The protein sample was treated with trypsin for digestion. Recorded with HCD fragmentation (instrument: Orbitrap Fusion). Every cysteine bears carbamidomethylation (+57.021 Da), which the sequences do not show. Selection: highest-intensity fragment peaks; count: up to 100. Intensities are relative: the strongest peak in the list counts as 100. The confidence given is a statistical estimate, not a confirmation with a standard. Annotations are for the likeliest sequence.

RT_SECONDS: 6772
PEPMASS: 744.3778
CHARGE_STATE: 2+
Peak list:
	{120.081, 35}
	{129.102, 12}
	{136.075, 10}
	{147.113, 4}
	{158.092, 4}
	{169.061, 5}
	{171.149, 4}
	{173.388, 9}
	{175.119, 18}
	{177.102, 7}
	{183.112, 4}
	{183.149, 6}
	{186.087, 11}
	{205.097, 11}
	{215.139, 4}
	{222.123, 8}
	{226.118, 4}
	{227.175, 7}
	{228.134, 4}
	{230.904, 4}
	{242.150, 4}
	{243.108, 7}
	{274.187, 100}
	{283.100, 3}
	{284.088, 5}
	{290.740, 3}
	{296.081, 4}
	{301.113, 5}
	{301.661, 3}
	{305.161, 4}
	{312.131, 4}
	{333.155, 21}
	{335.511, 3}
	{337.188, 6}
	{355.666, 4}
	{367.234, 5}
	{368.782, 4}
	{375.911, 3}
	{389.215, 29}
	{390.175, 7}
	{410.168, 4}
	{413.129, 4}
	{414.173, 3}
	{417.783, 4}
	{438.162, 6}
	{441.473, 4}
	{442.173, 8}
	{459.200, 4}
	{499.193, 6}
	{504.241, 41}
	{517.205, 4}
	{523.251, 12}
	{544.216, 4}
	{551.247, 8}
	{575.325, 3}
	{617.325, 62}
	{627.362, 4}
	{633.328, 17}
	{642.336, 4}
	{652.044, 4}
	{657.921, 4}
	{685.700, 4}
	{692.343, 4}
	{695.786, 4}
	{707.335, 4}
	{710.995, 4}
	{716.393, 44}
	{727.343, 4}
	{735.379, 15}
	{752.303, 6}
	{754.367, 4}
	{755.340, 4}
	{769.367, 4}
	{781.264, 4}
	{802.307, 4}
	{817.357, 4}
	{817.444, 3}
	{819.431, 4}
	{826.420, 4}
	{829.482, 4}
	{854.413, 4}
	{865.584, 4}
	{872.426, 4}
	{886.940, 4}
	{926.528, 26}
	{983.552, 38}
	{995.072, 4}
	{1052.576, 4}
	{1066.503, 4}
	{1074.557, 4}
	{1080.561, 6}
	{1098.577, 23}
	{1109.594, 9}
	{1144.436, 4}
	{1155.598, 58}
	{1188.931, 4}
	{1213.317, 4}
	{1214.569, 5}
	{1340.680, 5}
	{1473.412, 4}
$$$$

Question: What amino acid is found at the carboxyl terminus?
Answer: R, that is, arginine.

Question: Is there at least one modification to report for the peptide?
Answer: Yes, this peptide has formylation on S5.

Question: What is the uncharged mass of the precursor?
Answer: From (m/z − 1.00728) × 2 we get 1486.741 Da.

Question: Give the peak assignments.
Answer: y1 at 175.119 | y2 at 274.187 | y3 at 389.215 | y4 at 504.241 | y5 at 617.325 | y6 at 716.393 | y7 at 829.482 | y8 at 926.528 | y9 at 983.552 | y10 at 1098.577 | y11 at 1155.598 | y12²⁺ at 642.336 | y13 at 1340.680 | b2 at 205.097 | b3 at 333.155 | b4 at 390.175 | b12 at 1214.569 | y1-NH3 at 158.092 | y10-H2O at 1080.561 | y12-H2O²⁺ at 633.328 | b6-H2O at 544.216 | b8-NH3 at 755.340 | a2 at 177.102 | a3 at 305.161 | prec-H2O²⁺ at 735.379 | int. GQ at 186.087 | int. GQG at 243.108 | int. QGS[Formyl] at 301.113 | int. GPIV at 367.234 | imm F at 120.081

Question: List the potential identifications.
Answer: FGQGS[Formyl]GPIVLDDVR
Certainty: probable

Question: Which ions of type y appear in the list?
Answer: y1, y2, y3, y4, y5, y6, y7, y8, y9, y10, y11, y12 and y13.

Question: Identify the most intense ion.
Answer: m/z 274.187 is y2: the last 2 residues (VR), charge 1+.